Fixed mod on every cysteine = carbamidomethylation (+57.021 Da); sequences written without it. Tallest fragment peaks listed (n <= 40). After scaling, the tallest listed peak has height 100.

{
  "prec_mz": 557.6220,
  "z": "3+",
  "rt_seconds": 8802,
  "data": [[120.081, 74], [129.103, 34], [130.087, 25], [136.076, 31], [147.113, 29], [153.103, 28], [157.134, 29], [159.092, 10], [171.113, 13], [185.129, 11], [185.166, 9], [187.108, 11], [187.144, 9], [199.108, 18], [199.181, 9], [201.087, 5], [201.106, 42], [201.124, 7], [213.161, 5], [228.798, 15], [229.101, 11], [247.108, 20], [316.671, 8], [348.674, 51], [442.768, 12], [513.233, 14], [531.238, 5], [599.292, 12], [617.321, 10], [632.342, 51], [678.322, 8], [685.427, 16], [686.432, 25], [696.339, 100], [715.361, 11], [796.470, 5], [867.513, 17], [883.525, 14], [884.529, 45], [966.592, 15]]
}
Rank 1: AISESGVAFIPGM[Oxidation]FTK
Confidence: 90%
Elemental formula: C76H119N17O23S | Theoretical neutral mass: 1669.8385 Da | Intensity explained: 53% | Cleavages seen: 5 of 15 | Observed mass: 1669.844 Da | Order taken from the database: A1-I2, S3-A8, F9-I10, G12-T15
Annotation: 120.081 -> immonium F, 129.103 -> y1-H2O, 130.087 -> y1-NH3, 147.113 -> y1, 157.134 -> a2, 171.113 -> int VA, 185.129 -> b2, 201.124 -> int IS, 348.674 -> y6²⁺, 599.292 -> y5, 632.342 -> y6-CH4SO, 678.322 -> y6-H2O, 696.339 -> y6, 715.361 -> b8

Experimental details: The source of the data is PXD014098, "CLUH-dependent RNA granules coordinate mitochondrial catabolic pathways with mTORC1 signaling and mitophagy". Species of origin: Mus musculus. Conditions of this sample: material: primary hepatocytes; genotype: liver-specific Cluh knockout. The protease here was trypsin. Instrument and fragmentation method: Q Exactive, HCD.